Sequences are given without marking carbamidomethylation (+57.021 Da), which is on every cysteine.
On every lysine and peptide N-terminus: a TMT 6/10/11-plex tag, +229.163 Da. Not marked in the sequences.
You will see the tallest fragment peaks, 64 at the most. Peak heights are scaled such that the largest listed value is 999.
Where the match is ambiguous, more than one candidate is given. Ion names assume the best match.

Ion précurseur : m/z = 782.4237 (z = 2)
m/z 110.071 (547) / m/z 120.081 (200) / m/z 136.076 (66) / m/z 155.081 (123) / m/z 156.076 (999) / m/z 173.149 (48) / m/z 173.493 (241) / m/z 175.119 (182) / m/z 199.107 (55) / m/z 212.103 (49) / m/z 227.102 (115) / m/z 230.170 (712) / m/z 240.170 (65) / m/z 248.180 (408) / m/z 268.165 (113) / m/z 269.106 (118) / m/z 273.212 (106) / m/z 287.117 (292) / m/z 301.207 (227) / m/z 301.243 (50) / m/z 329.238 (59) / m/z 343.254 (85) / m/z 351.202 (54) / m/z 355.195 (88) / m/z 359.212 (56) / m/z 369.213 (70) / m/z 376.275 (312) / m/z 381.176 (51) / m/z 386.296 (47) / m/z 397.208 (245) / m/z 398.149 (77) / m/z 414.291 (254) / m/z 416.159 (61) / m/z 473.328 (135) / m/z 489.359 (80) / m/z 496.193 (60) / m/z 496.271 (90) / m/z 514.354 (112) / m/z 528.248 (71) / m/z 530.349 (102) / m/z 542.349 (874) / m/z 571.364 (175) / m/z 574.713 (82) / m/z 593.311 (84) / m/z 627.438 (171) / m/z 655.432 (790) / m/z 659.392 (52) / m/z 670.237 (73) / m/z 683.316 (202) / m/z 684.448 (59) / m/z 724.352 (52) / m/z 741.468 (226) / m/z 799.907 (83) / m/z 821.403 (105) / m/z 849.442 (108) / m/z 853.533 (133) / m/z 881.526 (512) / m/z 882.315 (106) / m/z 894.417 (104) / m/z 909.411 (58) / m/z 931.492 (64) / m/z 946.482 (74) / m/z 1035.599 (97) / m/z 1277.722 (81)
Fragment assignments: 156.08 y1 +H, 287.12 y2 +M, 416.16 y3 +E, 683.32 y6 +PGL, 909.41 y8 +PE, 301.21 b1 +A, 414.29 b2 +L, 542.35 b3 +Q, 655.43 b4 +L, 881.53 b6 +PE, 1035.60 b8 +PG, 1277.72 b10 +LE, 269.11 y2-H2O, 398.15 y3-H2O, 273.21 a1, 386.30 a2, 514.35 a3, 627.44 a4, 853.53 a6, 155.08 internal-PG, 199.11 internal-PE-CO, 227.10 internal-PE, 268.17 internal-PGL, 381.18 internal-PEPG, 397.21 internal-EPGL, 528.25 internal-PGLEM, 110.07 H immonium, 230.17 cleaved tag
Interpretation: ALQLPEPGLEMH
Confidence in the match: 99%
PTMs: only the fixed ones; Elemental formula: C67[13C]4H115N16[15N]O20S; Calculated mass: 1562.8330 Da; Error: -0.1 ppm; Share of listed intensity explained: 65%; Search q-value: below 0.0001; Residues whose order the peaks leave open: P5-E6, P7-G8

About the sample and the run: Sample from Sus scrofa domesticus. The sample: strain: Large White; material: myocardial tissue. Proteolytic enzyme: trypsin. Fragmentation by HCD; spectra measured on Orbitrap Fusion.